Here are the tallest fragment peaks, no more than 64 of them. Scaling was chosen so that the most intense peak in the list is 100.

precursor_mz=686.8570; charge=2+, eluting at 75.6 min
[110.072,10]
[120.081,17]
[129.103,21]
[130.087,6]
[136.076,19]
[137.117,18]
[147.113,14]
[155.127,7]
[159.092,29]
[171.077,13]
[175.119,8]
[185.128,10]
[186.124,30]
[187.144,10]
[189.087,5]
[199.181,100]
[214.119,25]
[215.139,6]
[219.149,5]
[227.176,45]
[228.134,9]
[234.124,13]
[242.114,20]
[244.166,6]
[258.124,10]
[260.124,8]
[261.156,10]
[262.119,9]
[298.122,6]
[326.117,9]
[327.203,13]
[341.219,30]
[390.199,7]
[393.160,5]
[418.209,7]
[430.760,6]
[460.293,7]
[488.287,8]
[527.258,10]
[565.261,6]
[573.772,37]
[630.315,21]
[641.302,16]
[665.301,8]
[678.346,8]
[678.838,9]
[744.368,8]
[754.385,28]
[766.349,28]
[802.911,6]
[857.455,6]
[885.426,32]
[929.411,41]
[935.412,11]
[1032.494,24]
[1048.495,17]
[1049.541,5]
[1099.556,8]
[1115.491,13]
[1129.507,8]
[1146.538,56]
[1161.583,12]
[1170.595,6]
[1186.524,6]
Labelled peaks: {"147.113": "y1 +K", "261.156": "y3 +GG", "390.199": "y4 +E", "527.258": "y5 +H", "641.302": "y6 +N", "754.385": "y7 +L", "885.426": "y8 +M", "1032.494": "y9 +F", "1146.538": "y10 +N", "573.772": "y10(2+)", "630.315": "y11(2+) +I", "227.176": "b2 +II", "341.219": "b3 +N", "488.287": "b4 +F", "129.103": "y1-H2O", "130.087": "y1-NH3", "186.124": "y2-H2O", "1129.507": "y10-NH3", "565.261": "y10-NH3(2+)", "199.181": "a2", "460.293": "a4", "678.346": "prec-NH3(2+)", "228.134": "int IN", "234.124": "int NF-CO", "262.119": "int NF", "393.160": "int NFM", "110.072": "immonium H", "120.081": "immonium F"}
Ranked matches: {"IINFMLNHEGGK": "high"}
Elemental formula: C61H97N17O17S
Calculated mass: 1371.6969 Da
Error: +1.8 ppm
Share of listed intensity explained: 58%
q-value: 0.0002
Source protein: Protein croquemort (crq, Q27367)
Residues: 160-171
Protein's organism: Drosophila melanogaster
Neutral mass: 1371.699 Da
Likely co-fragmented peptide: TSAWYTNDNFR/2 at m/z 687.81, with y1 175.119, b2 189.087, b3 260.124, y5 665.301, y6 766.349, y7 929.411, y8 1115.491, y9 1186.524

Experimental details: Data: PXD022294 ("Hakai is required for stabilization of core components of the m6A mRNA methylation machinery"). The sample was prepared from Drosophila melanogaster. Conditions of this sample: strain: S2R+; material: cells; silac mix: Hakai knockdown (heavy) vs lacZ control knockdown (light), forward. Enzymatic digestion was performed using trypsin. Spectra were recorded on Q Exactive Plus using HCD fragmentation.